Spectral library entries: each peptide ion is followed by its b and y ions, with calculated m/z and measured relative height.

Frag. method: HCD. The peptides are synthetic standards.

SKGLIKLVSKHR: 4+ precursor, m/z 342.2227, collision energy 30
156.593, 35 y2++
175.119, 60 y1+
216.134, 22 b2+
220.640, 5 y3++
264.156, 19 y4++
273.156, 8 b3+
312.178, 76 y2+
313.690, 27 y5++
327.550, 4 y8+++
365.245, 4 y9+++
370.232, 37 y6++
384.252, 22 y10+++
386.240, 28 b4+
426.950, 5 y11+++
434.280, 42 y7++
440.273, 26 y3+
490.822, 22 y8++
499.324, 9 b5+
527.305, 100 y4+
575.875, 6 y10++
626.373, 64 y5+
739.457, 40 y6+

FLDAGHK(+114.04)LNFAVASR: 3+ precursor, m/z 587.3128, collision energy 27
175.119, 2 y1+
261.160, 20 b2+
325.685, 1 y6++
333.188, 13 y3+
376.187, 10 b3+
432.257, 26 y4+
442.225, 2 b7++
447.224, 1 b4+
498.767, 3 b8++
503.294, 27 y5+
555.788, 6 b9++
560.317, 1 y9++
628.847, 8 y10++
629.322, 8 b10++
641.304, 1 b6+
650.362, 17 y6+
657.357, 13 y11++
664.841, 5 b11++
692.876, 19 y12++
714.375, 1 b12++
750.389, 100 y13++
764.405, 16 y7+
806.931, 16 y14++
877.489, 6 y8+
883.442, 2 b7+
996.526, 2 b8+
1110.569, 2 b9+
1119.627, 4 y9+

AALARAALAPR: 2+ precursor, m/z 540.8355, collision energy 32
143.081, 17 b2+
175.119, 38 y1+
256.166, 23 b3+
272.172, 25 y2+
327.203, 6 b4+
343.209, 20 y3+
369.735, 3 b8++
377.738, 5 y7++
413.256, 5 y8++
456.293, 12 y4+
469.798, 6 y9++
483.304, 17 b5+
505.317, 4 y10++
527.330, 21 y5+
554.341, 4 b6+
598.367, 49 y6+
625.378, 10 b7+
738.462, 33 b8+
809.499, 100 b9+
906.552, 17 b10+

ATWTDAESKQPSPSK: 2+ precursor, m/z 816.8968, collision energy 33
147.113, 22 y1+
173.092, 13 b2+
331.198, 98 y3+
359.171, 16 b3+
515.282, 100 y5+
637.815, 27 y12++
643.341, 20 y6+
730.854, 42 y13++
771.436, 21 y7+
858.468, 47 y8+
987.511, 48 y9+
1058.548, 49 y10+
1118.511, 20 b10+
1173.575, 73 y11+
1274.622, 56 y12+

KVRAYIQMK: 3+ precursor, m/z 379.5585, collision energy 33
136.075, 36 Y immonium
147.113, 100 y1+
228.171, 6 b2+
278.153, 39 y2+
366.232, 25 b6++
406.212, 11 y3+
455.252, 17 y7++
504.787, 81 y8++
519.296, 11 y4+
753.396, 6 y6+
859.515, 8 b7+

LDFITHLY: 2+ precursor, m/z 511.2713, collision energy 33
182.081, 40 y1+
229.118, 94 b2+
295.165, 22 y2+
364.192, 60 b6++
376.187, 22 b3+
397.216, 8 y6++
432.224, 82 y3+
533.272, 100 y4+
646.356, 37 y5+
727.377, 42 b6+
793.424, 92 y6+
908.451, 70 y7+

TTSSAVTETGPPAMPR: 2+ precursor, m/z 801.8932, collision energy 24
175.119, 2 y1+
203.103, 7 b2+
272.172, 24 y2+
377.167, 2 b4+
403.212, 12 y3+
448.204, 13 b5+
474.249, 2 y4+
547.272, 16 b6+
571.302, 5 y5+
648.320, 6 b7+
668.355, 62 y6+
700.846, 4 y14++
725.376, 56 y7+
777.362, 6 b8+
826.424, 52 y8+
878.410, 6 b9+
935.432, 7 b10+
955.467, 33 y9+
1032.484, 1 b11+
1056.514, 100 y10+
1155.583, 38 y11+
1200.574, 3 b13+
1226.620, 10 y12+
1313.652, 7 y13+
1331.615, 4 b14+
1400.684, 9 y14+

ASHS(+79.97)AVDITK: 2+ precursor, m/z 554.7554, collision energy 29
147.113, 38 y1+
159.076, 5 b2+
248.160, 28 y2+
296.135, 15 b3+
361.245, 27 y3+
475.721, 100 y8++
519.237, 32 y9++
575.340, 11 y5+
633.239, 14 b6+
646.377, 12 y6+
748.266, 27 b7+
813.375, 22 y7+
861.350, 20 b8+

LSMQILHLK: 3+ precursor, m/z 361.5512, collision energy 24
147.113, 16 y1+
199.132, 3 y3++
201.123, 24 b2+
255.674, 2 y4++
260.197, 24 y2+
376.245, 19 y6++
397.256, 48 y3+
441.765, 40 y7++
460.222, 15 b4+
485.281, 65 y8++
510.340, 50 y4+
573.307, 6 b5+
623.424, 96 y5+
751.482, 100 y6+
823.449, 5 b7+

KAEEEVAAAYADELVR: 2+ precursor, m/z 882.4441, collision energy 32
175.119, 17 y1+
200.139, 10 b2+
274.187, 3 y2+
329.182, 14 b3+
387.271, 10 y3+
458.225, 9 b4+
516.314, 38 y4+
587.267, 19 b5+
631.341, 7 y5+
686.336, 22 b6+
702.378, 16 y6+
757.373, 16 b7+
828.410, 11 b8+
865.441, 34 y7+
899.447, 9 b9+
936.479, 47 y8+
1007.516, 63 y9+
1062.510, 3 b10+
1078.553, 100 y10+
1133.547, 1 b11+
1177.621, 44 y11+
1248.574, 3 b12+
1306.664, 26 y12+
1377.617, 1 b13+
1435.706, 20 y13+
1564.749, 17 y14+
1635.786, 17 y15+

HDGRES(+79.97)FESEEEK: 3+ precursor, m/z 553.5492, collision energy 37
147.113, 100 y1+
233.611, 9 b4++
253.093, 47 b2+
276.155, 43 y2+
298.133, 9 b5++
381.632, 6 b6++
405.198, 8 y3+
449.195, 5 y7++
466.216, 10 b4+
519.688, 26 b8++
534.241, 5 y4+
563.203, 12 b9++
595.258, 9 b5+
621.273, 20 y5+
627.725, 14 b10++
692.246, 4 b11++
750.315, 14 y6+
761.291, 7 y12++
897.384, 6 y7+

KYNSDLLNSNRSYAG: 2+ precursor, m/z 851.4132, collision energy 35
147.076, 8 y2+
292.166, 39 b2+
310.140, 3 y3+
406.208, 19 b3+
493.241, 8 b4+
553.273, 14 y5+
608.267, 36 b5+
653.331, 6 b11++
667.316, 22 y6+
696.847, 6 b12++
721.352, 17 b6+
754.348, 56 y7+
778.379, 8 b13++
813.897, 6 b14++
834.436, 14 b7+
868.391, 100 y8+
948.479, 3 b8+
981.475, 81 y9+
1094.559, 75 y10+
1209.586, 28 y11+
1296.618, 33 y12+
1392.687, 3 b12+
1410.661, 39 y13+
1573.724, 6 y14+

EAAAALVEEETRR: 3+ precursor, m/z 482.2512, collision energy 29
175.119, 4 y1+
201.087, 4 b2+
272.124, 1 b3+
345.680, 4 y5++
410.201, 8 y6++
432.268, 2 y3+
459.736, 32 y7++
516.278, 63 y8++
551.796, 100 y9++
587.315, 51 y10++
622.833, 45 y11++
658.352, 7 y12++
690.353, 1 y5+
819.396, 1 y6+